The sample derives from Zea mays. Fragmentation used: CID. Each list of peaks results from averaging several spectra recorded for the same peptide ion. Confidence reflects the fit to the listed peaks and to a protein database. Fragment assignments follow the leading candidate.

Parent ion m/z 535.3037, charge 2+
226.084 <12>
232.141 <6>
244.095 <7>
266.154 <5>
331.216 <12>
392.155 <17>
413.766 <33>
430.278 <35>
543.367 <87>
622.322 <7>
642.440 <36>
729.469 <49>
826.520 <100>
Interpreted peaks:
m/z 232.14: y2 +GR
m/z 331.22: y3 +V
m/z 430.28: y4 +V
m/z 543.37: y5 +L
m/z 642.44: y6 +V
m/z 729.47: y7 +S
m/z 826.52: y8 +P
m/z 413.77: y8++
m/z 244.10: b2 +EN
m/z 226.08: b2-H2O
m/z 622.32: b6-H2O
ID: ENPSVLVVGR - firm, 99%
Elemental formula: C46H80N14O15
Calculated monoisotopic mass: 1068.5928 Da
Explained intensity: 95%
Bonds covered: 7 of 9
Residues the ladder does not order: E1-N2, G9-R10